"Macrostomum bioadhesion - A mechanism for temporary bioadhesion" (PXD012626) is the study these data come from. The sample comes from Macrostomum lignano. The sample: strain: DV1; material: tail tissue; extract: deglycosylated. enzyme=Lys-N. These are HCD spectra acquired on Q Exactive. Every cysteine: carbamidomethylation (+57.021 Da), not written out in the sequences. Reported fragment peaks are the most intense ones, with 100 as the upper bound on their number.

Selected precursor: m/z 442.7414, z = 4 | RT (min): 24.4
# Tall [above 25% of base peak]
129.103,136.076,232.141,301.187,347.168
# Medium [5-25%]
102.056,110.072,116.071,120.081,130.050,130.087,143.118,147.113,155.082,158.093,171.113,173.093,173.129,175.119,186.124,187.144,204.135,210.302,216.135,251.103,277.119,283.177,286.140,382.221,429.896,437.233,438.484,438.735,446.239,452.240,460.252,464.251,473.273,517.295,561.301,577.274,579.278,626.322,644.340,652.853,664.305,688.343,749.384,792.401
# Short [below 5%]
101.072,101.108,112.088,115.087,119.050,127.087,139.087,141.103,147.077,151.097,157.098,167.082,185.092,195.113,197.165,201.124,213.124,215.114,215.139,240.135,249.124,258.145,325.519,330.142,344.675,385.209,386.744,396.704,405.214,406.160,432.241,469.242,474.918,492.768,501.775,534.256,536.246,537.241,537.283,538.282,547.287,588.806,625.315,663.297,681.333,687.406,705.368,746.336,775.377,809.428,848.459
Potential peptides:
1. KFRASDSKVGIDYPGK (weak)
2. KFRASDSKVGLDYPGK (weak)
Neutral mass: 1766.936 Da
Marked peaks (best match): 147.11 -> y1 | 204.14 -> y2 | 301.19 -> y3 | 151.10 -> y3++ | 464.25 -> y4 | 579.28 -> y5 | 749.38 -> y7 | 848.46 -> y8 | 547.29 -> y15+++ | 705.37 -> b6 | 792.40 -> b7 | 396.70 -> b7++ | 652.85 -> b12++ | 129.10 -> y1-H2O | 130.09 -> y1-NH3 | 186.12 -> y2-H2O | 283.18 -> y3-H2O | 446.24 -> y4-H2O | 688.34 -> b6-NH3 | 344.68 -> b6-NH3++ | 775.38 -> b7-NH3 | 452.24 -> b8-NH3++ | 501.78 -> b9-NH3++ | 644.34 -> b12-NH3++ | 101.11 -> a1 | 438.48 -> precursor-NH3++++ | 286.14 -> int(GID) | 385.21 -> int(VGID) | 112.09 -> imm R-NH3 | 120.08 -> imm F | 136.08 -> imm Y | 438.74 -> precursor-NH3++++ iso1